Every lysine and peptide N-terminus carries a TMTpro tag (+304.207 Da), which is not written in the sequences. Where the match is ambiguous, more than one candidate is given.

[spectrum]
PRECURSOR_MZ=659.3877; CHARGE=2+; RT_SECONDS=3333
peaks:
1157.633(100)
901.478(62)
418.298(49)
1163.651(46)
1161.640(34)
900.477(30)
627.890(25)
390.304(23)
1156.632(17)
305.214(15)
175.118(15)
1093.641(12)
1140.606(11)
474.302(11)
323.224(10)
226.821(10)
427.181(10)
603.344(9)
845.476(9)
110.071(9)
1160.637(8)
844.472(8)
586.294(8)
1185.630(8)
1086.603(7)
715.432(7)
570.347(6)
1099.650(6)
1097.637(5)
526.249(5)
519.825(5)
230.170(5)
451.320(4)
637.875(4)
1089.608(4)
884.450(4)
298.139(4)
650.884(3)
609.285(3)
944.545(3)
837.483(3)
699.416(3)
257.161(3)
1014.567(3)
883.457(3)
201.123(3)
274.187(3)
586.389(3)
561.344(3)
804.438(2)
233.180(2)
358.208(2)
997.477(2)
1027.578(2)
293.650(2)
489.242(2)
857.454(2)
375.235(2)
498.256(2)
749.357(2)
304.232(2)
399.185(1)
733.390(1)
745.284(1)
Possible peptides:
1. IPAEEVTVR - confident, 99%
Modified residues: only the fixed ones
Molecular formula: C52[13C]7H101N13[15N]2O18
Error: -1.2 ppm
Intensity explained: 30%
Bond coverage: 7 of 8
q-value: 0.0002
Peaks accounted for:
mz,ion
175.12,y1+
257.16,y2-NH3+
274.19,y2+
298.14,int PAE
305.21,whole tag
358.21,y3-NH3+
375.24,y3+
390.30,a1+
418.30,b1+
427.18,int PAEE
474.30,y4+
526.25,int PAEEV
586.39,b3+
603.34,y5+
715.43,b4+
844.47,b5+
883.46,y8-NH3+
900.48,y8+

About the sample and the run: Enzyme: trypsin. Data acquired on Orbitrap Fusion Lumos.